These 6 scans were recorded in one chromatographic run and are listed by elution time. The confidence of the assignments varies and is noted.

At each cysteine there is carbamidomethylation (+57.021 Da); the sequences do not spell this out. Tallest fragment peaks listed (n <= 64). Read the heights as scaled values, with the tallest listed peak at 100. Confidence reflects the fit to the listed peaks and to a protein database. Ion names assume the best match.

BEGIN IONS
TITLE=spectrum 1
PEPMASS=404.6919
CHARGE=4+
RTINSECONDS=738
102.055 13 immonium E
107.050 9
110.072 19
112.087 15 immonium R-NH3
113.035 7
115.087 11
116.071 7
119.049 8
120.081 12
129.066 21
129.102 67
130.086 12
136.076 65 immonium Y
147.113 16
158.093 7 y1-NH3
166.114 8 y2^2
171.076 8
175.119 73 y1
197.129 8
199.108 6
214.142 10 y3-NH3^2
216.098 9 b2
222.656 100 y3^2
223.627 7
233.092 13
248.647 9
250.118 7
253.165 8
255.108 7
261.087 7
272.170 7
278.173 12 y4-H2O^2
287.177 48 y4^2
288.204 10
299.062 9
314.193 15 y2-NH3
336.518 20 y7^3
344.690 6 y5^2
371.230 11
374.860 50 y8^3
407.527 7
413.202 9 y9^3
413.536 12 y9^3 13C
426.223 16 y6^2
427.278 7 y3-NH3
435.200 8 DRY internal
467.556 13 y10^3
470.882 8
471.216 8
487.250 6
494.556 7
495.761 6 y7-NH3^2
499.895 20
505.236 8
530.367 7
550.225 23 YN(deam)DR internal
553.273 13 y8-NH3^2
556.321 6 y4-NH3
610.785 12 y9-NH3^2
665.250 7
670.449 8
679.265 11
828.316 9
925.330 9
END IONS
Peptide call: TNYN(deam)DRYDEIRR
Confidence: 70%
Other candidates: TN(deam)YNDRYDEIRR (25%)
Protein: Large ribosomal subunit protein eL8 (RPL7A, P62424) | Organism: Homo sapiens

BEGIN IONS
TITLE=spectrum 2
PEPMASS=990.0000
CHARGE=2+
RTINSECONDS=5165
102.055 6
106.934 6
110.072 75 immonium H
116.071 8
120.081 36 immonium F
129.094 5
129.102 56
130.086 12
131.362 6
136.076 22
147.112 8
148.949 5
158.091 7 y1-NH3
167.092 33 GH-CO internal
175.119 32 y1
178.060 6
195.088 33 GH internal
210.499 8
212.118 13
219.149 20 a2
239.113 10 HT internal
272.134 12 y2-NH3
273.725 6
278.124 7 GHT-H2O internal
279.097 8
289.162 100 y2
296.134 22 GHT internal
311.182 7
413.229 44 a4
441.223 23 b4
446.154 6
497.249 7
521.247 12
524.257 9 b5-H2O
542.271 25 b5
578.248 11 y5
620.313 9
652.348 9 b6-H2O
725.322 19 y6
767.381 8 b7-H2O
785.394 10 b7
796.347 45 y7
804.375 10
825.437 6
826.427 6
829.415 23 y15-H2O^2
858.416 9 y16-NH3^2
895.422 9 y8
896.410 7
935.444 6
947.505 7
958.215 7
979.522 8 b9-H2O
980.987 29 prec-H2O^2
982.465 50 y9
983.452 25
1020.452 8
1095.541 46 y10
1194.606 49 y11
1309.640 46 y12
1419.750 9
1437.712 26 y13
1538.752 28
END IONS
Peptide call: FVGHTKDVLSVAFSSDNR
Confidence: 99%
Protein: Small ribosomal subunit protein RACK1 (RACK1, P63244) | Organism: Homo sapiens

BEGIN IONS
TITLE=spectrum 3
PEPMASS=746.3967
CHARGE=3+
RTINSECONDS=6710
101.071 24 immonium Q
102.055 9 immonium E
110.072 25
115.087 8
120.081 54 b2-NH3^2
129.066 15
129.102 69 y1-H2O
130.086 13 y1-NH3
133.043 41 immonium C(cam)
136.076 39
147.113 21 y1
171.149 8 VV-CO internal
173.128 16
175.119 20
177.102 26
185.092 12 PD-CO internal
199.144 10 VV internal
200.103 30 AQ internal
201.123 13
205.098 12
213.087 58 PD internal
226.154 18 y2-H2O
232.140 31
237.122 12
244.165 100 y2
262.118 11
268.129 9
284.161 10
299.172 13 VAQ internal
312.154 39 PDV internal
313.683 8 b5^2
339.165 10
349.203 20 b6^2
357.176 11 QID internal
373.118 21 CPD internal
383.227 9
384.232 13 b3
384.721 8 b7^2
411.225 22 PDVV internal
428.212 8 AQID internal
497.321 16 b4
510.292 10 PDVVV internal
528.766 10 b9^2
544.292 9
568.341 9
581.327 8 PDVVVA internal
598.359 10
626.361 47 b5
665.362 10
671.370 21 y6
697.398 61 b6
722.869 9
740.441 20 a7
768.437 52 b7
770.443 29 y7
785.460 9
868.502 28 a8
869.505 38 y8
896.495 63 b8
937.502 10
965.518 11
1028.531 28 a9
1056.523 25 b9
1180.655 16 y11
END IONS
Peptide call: RVQIEAAQCPDVVVAQIDPK picked at isotope +1
Confidence: 90%
Protein: Gem-associated protein 2 (GEMIN2, O14893) | Organism: Homo sapiens

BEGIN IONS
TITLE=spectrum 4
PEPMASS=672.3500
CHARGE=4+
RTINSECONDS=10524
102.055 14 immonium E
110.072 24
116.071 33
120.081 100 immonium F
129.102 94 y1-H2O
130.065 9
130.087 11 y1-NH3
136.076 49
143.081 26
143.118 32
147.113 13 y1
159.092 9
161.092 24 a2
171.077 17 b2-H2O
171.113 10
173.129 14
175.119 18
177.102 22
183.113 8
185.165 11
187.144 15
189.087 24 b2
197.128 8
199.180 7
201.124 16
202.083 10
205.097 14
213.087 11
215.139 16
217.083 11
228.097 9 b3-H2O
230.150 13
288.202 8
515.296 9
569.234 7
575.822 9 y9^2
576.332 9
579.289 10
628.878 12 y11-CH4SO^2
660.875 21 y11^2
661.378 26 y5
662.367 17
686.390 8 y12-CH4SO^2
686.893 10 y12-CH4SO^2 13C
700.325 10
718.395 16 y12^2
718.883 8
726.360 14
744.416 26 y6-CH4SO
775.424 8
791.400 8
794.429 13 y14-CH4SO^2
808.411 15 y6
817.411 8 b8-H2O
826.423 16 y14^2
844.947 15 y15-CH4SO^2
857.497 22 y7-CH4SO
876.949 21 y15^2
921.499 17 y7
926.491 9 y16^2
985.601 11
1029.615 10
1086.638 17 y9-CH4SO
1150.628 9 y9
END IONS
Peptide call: STGFETLVVTSEDGITKIM(ox)FNRPK
Confidence: 90%
Protein: Enoyl-CoA delta isomerase 2 (ECI2, O75521) | Organism: Homo sapiens

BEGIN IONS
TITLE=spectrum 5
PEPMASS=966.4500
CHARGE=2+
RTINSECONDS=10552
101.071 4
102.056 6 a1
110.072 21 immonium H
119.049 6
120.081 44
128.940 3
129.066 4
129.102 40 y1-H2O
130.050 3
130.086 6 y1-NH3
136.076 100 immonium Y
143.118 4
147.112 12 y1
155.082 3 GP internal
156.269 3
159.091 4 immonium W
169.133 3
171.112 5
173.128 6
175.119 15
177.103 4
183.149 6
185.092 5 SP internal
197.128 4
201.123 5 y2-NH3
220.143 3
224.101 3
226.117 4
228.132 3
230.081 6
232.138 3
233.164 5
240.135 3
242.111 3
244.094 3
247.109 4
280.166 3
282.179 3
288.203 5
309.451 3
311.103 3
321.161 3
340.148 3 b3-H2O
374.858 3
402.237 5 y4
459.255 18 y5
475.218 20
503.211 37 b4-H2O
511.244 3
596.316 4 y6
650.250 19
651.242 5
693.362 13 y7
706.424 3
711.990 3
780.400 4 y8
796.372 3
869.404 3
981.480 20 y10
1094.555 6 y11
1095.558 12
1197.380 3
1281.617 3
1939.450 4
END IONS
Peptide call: Q(deam)DLYMWLSNSPHGPSAK
Confidence: 65%
Other candidates: QDLYMWLSNSPHGPSAK picked at isotope +1 (20%); QDLYMWLSN(deam)SPHGPSAK (10%)
Protein: Ribosome biogenesis protein BRX1 homolog (BRIX1, Q8TDN6) | Organism: Homo sapiens

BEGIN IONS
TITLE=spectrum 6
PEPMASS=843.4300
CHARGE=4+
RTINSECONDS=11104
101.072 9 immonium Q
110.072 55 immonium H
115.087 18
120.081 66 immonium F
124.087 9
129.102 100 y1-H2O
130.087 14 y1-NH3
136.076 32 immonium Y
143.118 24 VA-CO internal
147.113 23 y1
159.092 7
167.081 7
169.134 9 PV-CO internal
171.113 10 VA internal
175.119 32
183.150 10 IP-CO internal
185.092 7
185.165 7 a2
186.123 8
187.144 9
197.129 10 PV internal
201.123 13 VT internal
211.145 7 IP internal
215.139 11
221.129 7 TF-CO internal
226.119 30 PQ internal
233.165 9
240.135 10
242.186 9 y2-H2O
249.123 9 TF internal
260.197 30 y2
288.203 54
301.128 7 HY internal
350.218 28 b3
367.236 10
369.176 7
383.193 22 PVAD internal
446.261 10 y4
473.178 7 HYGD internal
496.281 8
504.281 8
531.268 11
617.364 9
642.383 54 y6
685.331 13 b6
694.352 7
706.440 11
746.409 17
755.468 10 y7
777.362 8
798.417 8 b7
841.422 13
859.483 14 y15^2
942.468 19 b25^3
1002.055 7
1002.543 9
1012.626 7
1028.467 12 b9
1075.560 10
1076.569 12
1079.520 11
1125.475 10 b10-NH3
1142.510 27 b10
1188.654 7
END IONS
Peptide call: VLHYGDLDDNPQGEVTFESLQEKIPVADIK picked at isotope +1
Confidence: 90%
Protein: Engulfment and cell motility protein 2 (ELMO2, Q96JJ3) | Organism: Homo sapiens

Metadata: The origin of the sample is Homo sapiens. The sample: material: fibroblast cells; treatment: interleukin 1-beta; extract: nuclear protein fraction; method: data-dependent LC-MS/MS, Q Exactive, label-free. Proteolysis was carried out with trypsin. The method of fragmentation was HCD.